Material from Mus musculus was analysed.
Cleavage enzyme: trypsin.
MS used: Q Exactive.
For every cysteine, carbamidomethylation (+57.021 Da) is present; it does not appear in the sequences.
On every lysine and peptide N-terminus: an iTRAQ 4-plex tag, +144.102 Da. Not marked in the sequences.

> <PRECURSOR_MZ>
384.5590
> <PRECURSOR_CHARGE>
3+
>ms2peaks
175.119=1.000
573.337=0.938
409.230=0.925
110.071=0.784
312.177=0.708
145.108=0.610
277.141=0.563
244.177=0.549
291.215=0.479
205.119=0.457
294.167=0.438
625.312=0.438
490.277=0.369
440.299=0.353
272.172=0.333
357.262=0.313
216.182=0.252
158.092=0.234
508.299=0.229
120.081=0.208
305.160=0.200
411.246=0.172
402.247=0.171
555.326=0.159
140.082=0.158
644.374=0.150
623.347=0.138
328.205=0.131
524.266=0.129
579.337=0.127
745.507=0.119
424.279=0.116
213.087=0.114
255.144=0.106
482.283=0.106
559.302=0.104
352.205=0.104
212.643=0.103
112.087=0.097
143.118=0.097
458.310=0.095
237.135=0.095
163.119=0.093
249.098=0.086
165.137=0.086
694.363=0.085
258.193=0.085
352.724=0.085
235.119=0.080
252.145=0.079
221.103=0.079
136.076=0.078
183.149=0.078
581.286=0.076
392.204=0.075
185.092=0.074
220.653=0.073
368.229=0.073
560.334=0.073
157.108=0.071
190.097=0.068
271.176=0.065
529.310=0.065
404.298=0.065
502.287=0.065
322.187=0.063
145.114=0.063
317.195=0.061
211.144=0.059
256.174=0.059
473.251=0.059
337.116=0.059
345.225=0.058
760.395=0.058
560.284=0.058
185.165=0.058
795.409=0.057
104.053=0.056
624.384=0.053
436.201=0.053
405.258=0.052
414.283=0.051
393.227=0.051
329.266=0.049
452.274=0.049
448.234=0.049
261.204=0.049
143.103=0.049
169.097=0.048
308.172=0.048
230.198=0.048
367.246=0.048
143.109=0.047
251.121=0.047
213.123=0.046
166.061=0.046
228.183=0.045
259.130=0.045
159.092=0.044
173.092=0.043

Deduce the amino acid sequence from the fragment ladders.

Precursor m/z 384.5590 at 3+ works out to 1150.655 Da neutral mass.

From a start of water plus a proton (19.018), the y ions read from the C-terminal end:
y2 272.172: +253.154 = a gap that may be P + R (this step gives no order)
y3 409.230: +137.058 = H
y4 508.299: +99.069 = V
y5 579.337: +71.038 = A
y6 694.363: +115.026 = D
y7 795.409: +101.046 = T
Subtracting the last y ion from MH+: 356.25 = a gap that may be L/I + V, after taking off the terminal +144.10 (this step gives no order)

Take a proton (1.007) as the start and read the b series from the N-terminus:
b1 244.177: +243.170 = V with the terminal +144.10
b2 357.262: +113.085 = L/I
b3 458.310: +101.048 = T
b4 573.337: +115.027 = D
b5 644.374: +71.037 = A

Sequence with mass gaps: VLTDAVH{253.154}. L is written for L/I.

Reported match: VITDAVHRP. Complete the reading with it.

253.154: RP, 253.154 by calculation
Total: 1150.658 Da calculated, 1150.655 Da from the precursor.

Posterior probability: 99%
Assigned peaks:
110.071 → imm(H)
112.087 → imm(R-NH3)
145.108 → whole tag
205.119 → y3++
216.182 → a1+
244.177 → b1+
255.144 → y2-NH3+
272.172 → y2+
308.172 → AVH internal
329.266 → a2+
357.262 → b2+
392.204 → y3-NH3+
409.230 → y3+
440.299 → b3-H2O+
458.310 → b3+
508.299 → y4+
555.326 → b4-H2O+
573.337 → b4+
579.337 → y5+
644.374 → b5+
694.363 → y6+
795.409 → y7+